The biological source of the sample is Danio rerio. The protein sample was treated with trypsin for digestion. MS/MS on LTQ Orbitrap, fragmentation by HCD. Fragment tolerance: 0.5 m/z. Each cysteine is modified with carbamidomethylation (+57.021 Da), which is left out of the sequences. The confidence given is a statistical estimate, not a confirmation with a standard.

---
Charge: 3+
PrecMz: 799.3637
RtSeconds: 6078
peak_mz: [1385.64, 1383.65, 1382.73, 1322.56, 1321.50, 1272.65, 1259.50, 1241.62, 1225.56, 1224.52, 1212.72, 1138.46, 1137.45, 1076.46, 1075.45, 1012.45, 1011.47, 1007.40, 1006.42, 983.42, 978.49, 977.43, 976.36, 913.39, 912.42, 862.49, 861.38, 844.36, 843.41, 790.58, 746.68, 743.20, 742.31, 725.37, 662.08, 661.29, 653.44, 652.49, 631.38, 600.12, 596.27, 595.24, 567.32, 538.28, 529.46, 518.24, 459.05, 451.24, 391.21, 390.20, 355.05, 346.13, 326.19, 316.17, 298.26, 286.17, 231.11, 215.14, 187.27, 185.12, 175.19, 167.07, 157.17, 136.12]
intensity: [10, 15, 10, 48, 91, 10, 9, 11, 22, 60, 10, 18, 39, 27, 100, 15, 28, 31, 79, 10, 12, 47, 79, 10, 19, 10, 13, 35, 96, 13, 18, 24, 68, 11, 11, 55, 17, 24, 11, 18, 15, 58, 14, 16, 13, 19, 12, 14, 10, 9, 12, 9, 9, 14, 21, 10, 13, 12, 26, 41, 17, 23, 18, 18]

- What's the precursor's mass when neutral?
  By the relation M = (m/z − 1.00728) × 3, M is 2395.069 Da.

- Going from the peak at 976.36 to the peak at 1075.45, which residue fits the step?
  For a gap of 99.09, the match is valine (V), with residue mass 99.07.

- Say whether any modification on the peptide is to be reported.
  Yes, this peptide has oxidation on M2.

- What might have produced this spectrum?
  * KM(+15.99)EIIDDDVPSMYTFGFTDR	very high

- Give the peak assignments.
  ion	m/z
imm Y	136.12
y1	175.19
y5²⁺	298.26
b5²⁺	316.17
y3	391.21
b4	518.24
y4 or b9²⁺	538.28
y5	595.24
y5 isotope	596.27
b5	631.38
y11²⁺	661.29
y6-NH3	725.37
y6	742.31
y6 isotope	743.20
y7	843.41
y7 isotope	844.36
b7	861.38
b8	976.36
b8 isotope	977.43
y8	1006.42
y8 isotope	1007.40
b9	1075.45
b9 isotope	1076.46
y9	1137.45
y9 isotope	1138.46
y10	1224.52
y10 isotope	1225.56
b11	1259.50
y11	1321.50
y11 isotope	1322.56

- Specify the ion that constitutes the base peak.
  The ion b9 accounts for m/z 1075.45: the first 9 residues (KMEIIDDDV), charge 1+.

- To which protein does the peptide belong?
  Crystallin, beta B1,-like 2 (crybb1l2, A7E2K5), residues 136 to 155.

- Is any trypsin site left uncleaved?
  Missed after K1; count 1.

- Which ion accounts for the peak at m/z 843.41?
  For m/z 843.41, the assignment is y7: the last 7 residues (TFGFTDR), charge 1+.